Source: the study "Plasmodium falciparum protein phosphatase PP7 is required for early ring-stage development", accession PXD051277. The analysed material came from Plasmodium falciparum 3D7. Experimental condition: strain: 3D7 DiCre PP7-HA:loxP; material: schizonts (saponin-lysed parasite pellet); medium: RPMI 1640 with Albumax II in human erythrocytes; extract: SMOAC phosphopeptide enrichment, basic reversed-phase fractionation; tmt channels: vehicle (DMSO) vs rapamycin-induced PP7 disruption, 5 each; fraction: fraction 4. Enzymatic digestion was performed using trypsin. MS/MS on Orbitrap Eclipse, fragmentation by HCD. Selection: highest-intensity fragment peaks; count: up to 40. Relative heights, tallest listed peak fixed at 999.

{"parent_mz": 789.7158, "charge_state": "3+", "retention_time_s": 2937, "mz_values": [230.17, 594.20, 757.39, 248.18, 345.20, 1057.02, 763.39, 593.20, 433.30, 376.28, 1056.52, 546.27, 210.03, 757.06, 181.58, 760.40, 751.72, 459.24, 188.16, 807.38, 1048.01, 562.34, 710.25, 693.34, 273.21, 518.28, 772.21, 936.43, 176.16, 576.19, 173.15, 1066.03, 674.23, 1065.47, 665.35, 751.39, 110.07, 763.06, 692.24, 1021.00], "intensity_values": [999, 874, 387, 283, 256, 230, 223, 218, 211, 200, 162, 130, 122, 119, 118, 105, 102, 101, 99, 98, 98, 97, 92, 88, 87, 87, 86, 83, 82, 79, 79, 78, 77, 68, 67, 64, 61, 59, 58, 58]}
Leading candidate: (+229.16)-DNSFNEESK(+229.16)S(+79.97)EEGK(+229.16)
Chance of being right: 0.80
Runners-up: (+229.16)-DNSFNEES(+79.97)K(+229.16)SEEGK(+229.16) 0.20
These differ only in where the modification sits.
Protein: Trophozoite exported protein 1 (TEX1, Q6LFN2); Protein positions: 795-808; Organism: Plasmodium falciparum; Precursor neutral mass: 2366.126 Da
Explained peaks (best match):
- 230.17: intact tag
- 345.20: b1
- 376.28: y1
- 433.30: y2
- 459.24: b2
- 518.28: a3
- 546.27: b3
- 562.34: y3
- 665.35: a4
- 693.34: b4
- 757.06: parent-H3PO4+++
- 760.40: y5-H3PO4
- 807.38: b5
- 936.43: b6
- 1065.47: b7